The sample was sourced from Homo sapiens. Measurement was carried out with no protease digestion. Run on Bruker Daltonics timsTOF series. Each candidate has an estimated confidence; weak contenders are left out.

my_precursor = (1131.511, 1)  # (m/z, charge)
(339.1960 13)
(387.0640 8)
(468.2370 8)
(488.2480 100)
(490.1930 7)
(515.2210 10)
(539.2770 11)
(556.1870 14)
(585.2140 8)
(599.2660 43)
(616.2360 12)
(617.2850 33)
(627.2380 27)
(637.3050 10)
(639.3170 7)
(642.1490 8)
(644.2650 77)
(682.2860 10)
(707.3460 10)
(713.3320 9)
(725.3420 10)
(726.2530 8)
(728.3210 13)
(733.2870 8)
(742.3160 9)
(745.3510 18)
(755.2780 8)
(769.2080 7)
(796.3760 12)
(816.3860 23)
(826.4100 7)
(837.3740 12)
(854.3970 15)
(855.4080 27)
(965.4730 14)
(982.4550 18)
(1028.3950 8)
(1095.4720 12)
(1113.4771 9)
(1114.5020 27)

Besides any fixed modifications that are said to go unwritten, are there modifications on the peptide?
Modifications to report: none.

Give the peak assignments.
488.25 -> y4; 617.29 -> y5 +E; 745.35 -> y6 +Q; 816.39 -> y7 +A; 515.22 -> b4; 644.27 -> b5 +E; 854.40 -> b7 +PI; 982.46 -> b8 +Q; 728.32 -> y6-NH3; 627.24 -> b5-NH3; 837.37 -> b7-NH3; 826.41 -> a7; 339.20 -> internal-PIQ; 468.24 -> internal-QEPI

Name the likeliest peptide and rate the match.
WEAQEPIQM
Est. probability: 0.99

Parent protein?
HLA class II histocompatibility antigen, DP alpha 1 chain (HLA-DPA1, P20036), residues 209 to 217.

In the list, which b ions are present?
b4, b5, b7 and b8.